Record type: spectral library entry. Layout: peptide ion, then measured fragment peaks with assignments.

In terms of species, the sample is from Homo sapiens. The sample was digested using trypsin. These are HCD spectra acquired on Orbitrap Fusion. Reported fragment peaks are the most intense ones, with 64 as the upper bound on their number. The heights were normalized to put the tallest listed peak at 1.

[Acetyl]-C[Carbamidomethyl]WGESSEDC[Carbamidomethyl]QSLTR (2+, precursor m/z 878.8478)
1368.568 / 1.00 = y12,
1182.504 / 0.76 = y10,
1095.472 / 0.39 = y9,
764.372 / 0.31 = y6,
1311.546 / 0.22 = y11,
1008.441 / 0.18 = y8,
343.121 / 0.17,
361.133 / 0.16 = a2,
446.148 / 0.15 = b3,
1350.559 / 0.13 = y12-18,
389.128 / 0.13 = b2,
280.108 / 0.13,
230.059 / 0.10,
476.282 / 0.09 = y4,
252.113 / 0.08,
276.166 / 0.08 = y2,
371.117 / 0.07 = b2-18,
175.119 / 0.07 = y1,
175.053 / 0.07 = a1,
188.049 / 0.07,
298.118 / 0.06,
1293.542 / 0.06 = y11-18,
178.227 / 0.06,
159.091 / 0.06 = Imm-W,
130.065 / 0.05,
1164.494 / 0.05 = y10-18,
389.250 / 0.05 = y3,
575.192 / 0.05 = b4,
326.095 / 0.05,
1554.649 / 0.05 = y13,
298.100 / 0.04,
604.339 / 0.04 = y5,
428.139 / 0.04 = b3-18,
1332.534 / 0.04,
183.091 / 0.04,
317.090 / 0.04,
1146.484 / 0.03,
990.433 / 0.03 = y8-18,
139.050 / 0.02,
344.104 / 0.02,
1077.460 / 0.02 = y9-18,
789.831 / 0.02,
169.076 / 0.02,
563.189 / 0.02,
1165.481 / 0.02 = y10-17,
156.080 / 0.02,
644.213 / 0.02 = b5-18,
158.027 / 0.02,
547.196 / 0.02 = a4,
354.089 / 0.02,
244.107 / 0.02 = internal WG,
270.123 / 0.02,
259.140 / 0.01 = y2-17,
587.316 / 0.01 = y5-17,
804.345 / 0.01,
862.370 / 0.01 = y7-17,
778.297 / 0.01,
174.091 / 0.01,
747.343 / 0.01 = y6-17,
329.092 / 0.01,
315.126 / 0.01,
268.107 / 0.01,
373.150 / 0.01 = internal WGE,
669.329 / 0.01
How sure: 0.90

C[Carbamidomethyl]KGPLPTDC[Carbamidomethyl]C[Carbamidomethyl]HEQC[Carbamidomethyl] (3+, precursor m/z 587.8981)
556.290 / 1.00 = b5,
179.048 / 0.67 = y1,
1008.290 / 0.43 = y7,
133.042 / 0.38 = a1,
539.264 / 0.37 = b5-17,
1109.343 / 0.35 = y8,
424.254 / 0.34,
893.271 / 0.29 = y6,
443.205 / 0.28 = b4,
208.109 / 0.27,
313.177 / 0.25,
1092.316 / 0.23 = y8-17,
289.132 / 0.22 = b2,
603.701 / 0.20 = y9^2+,
178.231 / 0.13,
1206.392 / 0.13 = y9,
733.237 / 0.13 = y5,
1028.352 / 0.12,
129.102 / 0.12,
595.192 / 0.12 = y9-17^2+,
162.021 / 0.12,
830.252 / 0.12,
327.173 / 0.11 = b6^2+,
199.107 / 0.11 = internal PT,
290.080 / 0.11 = y2-17,
528.297 / 0.10 = a5,
573.206 / 0.10 = y4,
346.153 / 0.10 = b3,
272.106 / 0.10 = b2-17,
155.081 / 0.09 = internal GP,
514.682 / 0.09,
991.280 / 0.09,
178.223 / 0.09,
396.259 / 0.09 = internal KGPL,
314.134 / 0.08 = internal PTD,
941.279 / 0.08,
171.112 / 0.08 = internal PT-28,
538.279 / 0.08 = b5-18,
877.245 / 0.08,
264.651 / 0.08,
370.731 / 0.07,
195.548 / 0.07,
298.096 / 0.07 = internal C[Carbamidomethyl]H,
545.165 / 0.07,
217.852 / 0.06,
262.939 / 0.06,
251.517 / 0.06,
258.756 / 0.06,
161.732 / 0.06,
201.602 / 0.06,
257.577 / 0.06,
268.165 / 0.06 = internal GPL,
289.095 / 0.06 = y2-18,
127.086 / 0.06 = internal GP-28,
219.324 / 0.06,
283.427 / 0.05,
136.598 / 0.05,
145.852 / 0.05,
112.401 / 0.04,
139.950 / 0.04
How sure: 0.99

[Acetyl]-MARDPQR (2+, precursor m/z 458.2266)
400.230 / 1.00 = y3,
516.223 / 0.83 = b4,
175.119 / 0.24 = y1,
449.220 / 0.16 = prec-18^2+,
444.238 / 0.16,
398.706 / 0.14,
146.063 / 0.13 = a1,
725.366 / 0.12 = y6-17,
654.331 / 0.10 = y5-17,
741.335 / 0.10 = b6,
498.210 / 0.07 = b4-18,
713.340 / 0.06 = a6,
227.085 / 0.06 = b2-18,
217.100 / 0.05 = a2,
401.196 / 0.05 = b3,
515.257 / 0.04 = y4,
383.203 / 0.04 = y3-17,
382.219 / 0.04 = y3-18,
759.346 / 0.04,
419.206 / 0.04,
226.117 / 0.04 = internal PQ,
313.161 / 0.03,
637.302 / 0.03,
158.092 / 0.03 = y1-17,
440.708 / 0.02,
371.701 / 0.02 = y6^2+,
397.183 / 0.02,
199.089 / 0.02,
112.087 / 0.02 = Imm-R-17,
708.341 / 0.01,
245.094 / 0.01 = b2,
419.700 / 0.01,
115.086 / 0.01,
286.150 / 0.01 = y2-17,
499.197 / 0.01 = b4-17,
129.102 / 0.01,
171.094 / 0.01,
426.227 / 0.01
How sure: 0.90

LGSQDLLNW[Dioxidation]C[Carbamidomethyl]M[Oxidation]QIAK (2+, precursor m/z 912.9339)
1098.469 / 1.00 = y8,
1147.554 / 0.84 = y9-64,
1211.553 / 0.83 = y9,
1034.473 / 0.80 = y8-64,
218.149 / 0.60 = y2,
501.229 / 0.57 = b5,
483.219 / 0.52 = b5-18,
331.124 / 0.52 = internal SQD,
766.359 / 0.42 = y6,
388.145 / 0.37 = internal GSQD,
1375.673 / 0.36 = y11-64,
569.291 / 0.34,
178.226 / 0.33,
216.097 / 0.33 = internal SQ,
171.113 / 0.32 = b2,
147.112 / 0.31 = y1,
1260.642 / 0.31 = y10-64,
984.425 / 0.30 = y7,
596.302 / 0.29 = b6-18,
1325.635 / 0.28 = y10 M+1,
702.359 / 0.27 = y6-64,
614.312 / 0.27 = b6,
456.207 / 0.26,
1324.640 / 0.26 = y10,
920.427 / 0.26 = y7-64,
244.092 / 0.24 = internal QD,
1439.668 / 0.23 = y11,
568.309 / 0.23,
257.160 / 0.23,
466.192 / 0.23,
459.292 / 0.22 = y4,
368.192 / 0.22 = b4-18,
967.402 / 0.22 = y7-17,
331.232 / 0.21 = y3,
768.243 / 0.21,
1081.448 / 0.21 = y8-17,
484.202 / 0.20 = b5-17,
258.144 / 0.19 = b3,
314.097 / 0.18,
606.327 / 0.18 = y5,
1109.436 / 0.17,
586.316 / 0.11 = a6,
357.176 / 0.11 = internal QDL,
1222.526 / 0.11,
1194.530 / 0.11 = y9-17,
255.108 / 0.11 = internal GSQ-18,
386.202 / 0.10 = b4,
229.118 / 0.10 = internal DL,
129.102 / 0.10 = y1-18,
370.135 / 0.10,
949.402 / 0.09,
1080.452 / 0.09,
817.328 / 0.09,
342.201 / 0.09 = internal DLL,
201.123 / 0.08 = y2-17,
183.112 / 0.08,
542.328 / 0.08 = y5-64,
444.207 / 0.08 = internal SQDL,
1130.532 / 0.07,
438.196 / 0.07,
448.180 / 0.07,
455.224 / 0.07,
273.118 / 0.07 = internal GSQ,
200.139 / 0.07 = y2-18
How sure: 0.90